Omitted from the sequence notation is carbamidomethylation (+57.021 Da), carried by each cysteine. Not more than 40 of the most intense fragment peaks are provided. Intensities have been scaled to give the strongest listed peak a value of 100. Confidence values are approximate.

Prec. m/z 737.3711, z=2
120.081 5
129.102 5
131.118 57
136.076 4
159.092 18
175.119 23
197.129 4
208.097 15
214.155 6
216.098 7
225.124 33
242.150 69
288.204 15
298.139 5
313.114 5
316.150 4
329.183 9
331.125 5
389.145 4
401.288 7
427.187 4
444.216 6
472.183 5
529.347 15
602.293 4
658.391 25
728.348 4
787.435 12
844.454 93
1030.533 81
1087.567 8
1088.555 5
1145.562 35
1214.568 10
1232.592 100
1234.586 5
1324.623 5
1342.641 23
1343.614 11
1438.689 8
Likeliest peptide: LQSDWGEEQILR
Certainty: very high
Modified residues: none
Mass error: +1.1 ppm
Intensity explained: 79%
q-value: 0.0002
Protein: Uncharacterized protein (SMACR_04661, A0A8S8ZUF6)
Protein's organism: Sordaria macrospora
Order not shown by the fragments: L1-Q2
Interpreted peaks: 175.119 is y1 | 288.204 is y2 | 401.288 is y3 | 529.347 is y4 | 658.391 is y5 | 787.435 is y6 | 844.454 is y7 | 1030.533 is y8 | 1145.562 is y9 | 1232.592 is y10 | 242.150 is b2 | 329.183 is b3 | 1342.641 is y11-H2O | 1343.614 is y11-NH3 | 225.124 is b2-NH3 | 427.187 is b4-NH3 | 214.155 is a2 | 216.098 is int QS | 313.114 is int QSD-H2O | 331.125 is int QSD | 389.145 is int SDW | 159.092 is imm(W)

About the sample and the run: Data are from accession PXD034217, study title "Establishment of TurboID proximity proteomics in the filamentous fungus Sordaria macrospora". Taxon: Sordaria macrospora. Conditions of this sample: material: mycelium; medium: Sordaria Westergaard's medium with 50 nM biotin and 40 mg/L arginine; time: 4 days growth; treatment: biotin boost 10 µM, 30 min; extract: biotin affinity purification (Strep-Tactin). The sample was digested using trypsin. MS used: Q Exactive HF. Multiply charged fragments may be listed at their singly charged m/z, since the data were charge-deconvoluted.